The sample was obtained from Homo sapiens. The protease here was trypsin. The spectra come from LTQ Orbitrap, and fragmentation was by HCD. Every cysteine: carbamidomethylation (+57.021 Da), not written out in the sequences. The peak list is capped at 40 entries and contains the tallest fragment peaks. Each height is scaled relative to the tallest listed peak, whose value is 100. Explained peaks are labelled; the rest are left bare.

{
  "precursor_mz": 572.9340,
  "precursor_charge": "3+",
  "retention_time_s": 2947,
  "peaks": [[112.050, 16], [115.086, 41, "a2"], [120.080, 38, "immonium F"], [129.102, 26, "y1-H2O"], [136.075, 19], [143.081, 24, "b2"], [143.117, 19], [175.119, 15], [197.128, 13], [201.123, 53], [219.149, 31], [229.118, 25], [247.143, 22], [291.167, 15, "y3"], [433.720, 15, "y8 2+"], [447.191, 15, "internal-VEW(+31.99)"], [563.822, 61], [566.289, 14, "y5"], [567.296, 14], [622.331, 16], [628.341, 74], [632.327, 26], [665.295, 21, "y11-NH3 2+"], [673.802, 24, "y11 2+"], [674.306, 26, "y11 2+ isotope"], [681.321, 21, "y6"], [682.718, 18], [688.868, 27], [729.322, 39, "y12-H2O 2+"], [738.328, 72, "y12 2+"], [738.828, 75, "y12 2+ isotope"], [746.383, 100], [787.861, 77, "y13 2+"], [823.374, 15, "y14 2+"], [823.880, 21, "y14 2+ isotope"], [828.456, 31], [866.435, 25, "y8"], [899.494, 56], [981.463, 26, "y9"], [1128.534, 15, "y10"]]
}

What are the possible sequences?
AAVEW(+31.99)FDGKDFQGSK
ID confidence: 90%

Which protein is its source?
RNA-binding protein EWS (EWSR1, Q01844), residues 425 to 439.